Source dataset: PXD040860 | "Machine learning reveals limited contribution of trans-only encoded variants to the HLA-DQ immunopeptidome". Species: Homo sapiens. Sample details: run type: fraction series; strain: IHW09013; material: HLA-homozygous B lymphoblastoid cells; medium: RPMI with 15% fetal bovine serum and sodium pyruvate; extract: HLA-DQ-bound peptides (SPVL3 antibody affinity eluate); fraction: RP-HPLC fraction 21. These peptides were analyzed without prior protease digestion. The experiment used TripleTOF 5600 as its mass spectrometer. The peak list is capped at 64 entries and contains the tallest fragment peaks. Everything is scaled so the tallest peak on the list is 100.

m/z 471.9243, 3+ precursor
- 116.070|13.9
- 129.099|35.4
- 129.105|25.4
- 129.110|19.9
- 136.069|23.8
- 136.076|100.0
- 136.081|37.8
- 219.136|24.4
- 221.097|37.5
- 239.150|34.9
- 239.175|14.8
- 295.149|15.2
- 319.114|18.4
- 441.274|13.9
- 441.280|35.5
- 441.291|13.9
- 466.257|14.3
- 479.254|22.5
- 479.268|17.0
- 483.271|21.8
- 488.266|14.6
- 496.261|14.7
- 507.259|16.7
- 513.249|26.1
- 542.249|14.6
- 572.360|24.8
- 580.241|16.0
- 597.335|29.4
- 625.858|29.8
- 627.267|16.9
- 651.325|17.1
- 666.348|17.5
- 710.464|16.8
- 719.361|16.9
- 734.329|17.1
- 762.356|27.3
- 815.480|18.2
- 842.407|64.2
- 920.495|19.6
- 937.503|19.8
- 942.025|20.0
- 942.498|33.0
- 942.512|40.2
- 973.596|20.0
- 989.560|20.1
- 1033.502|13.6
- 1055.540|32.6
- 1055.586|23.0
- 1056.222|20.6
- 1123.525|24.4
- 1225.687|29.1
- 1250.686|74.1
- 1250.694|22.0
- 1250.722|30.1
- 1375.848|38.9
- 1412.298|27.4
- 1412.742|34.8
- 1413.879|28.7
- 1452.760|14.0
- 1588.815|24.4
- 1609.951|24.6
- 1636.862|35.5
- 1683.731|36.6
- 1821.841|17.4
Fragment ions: 136.08 imm. Y; 221.10 b_2; 441.28 y_4-H2O; 466.26 p-NH3^3; 542.25 b_10^2; 572.36 y_5; 597.34 y_11^2; 625.86 y_12^2; 815.48 y_8; 842.41 b_8; 1250.69 y_12
Likeliest peptide: YGFCKGSVIQKAL
Reliability: 0.90
PTMs: none
Monoisotopic mass: 1412.7486 Da
Error: +1.7 ppm
Intensity explained: 23%
Backbone bonds with an ion: 5 of 12
Source protein: Alpha-2-HS-glycoprotein (AHSG, P12763)
Neutral mass: 1412.751 Da
Residues whose order the peaks leave open: F3-K5, G6-V8, I9-Q10, K11-L13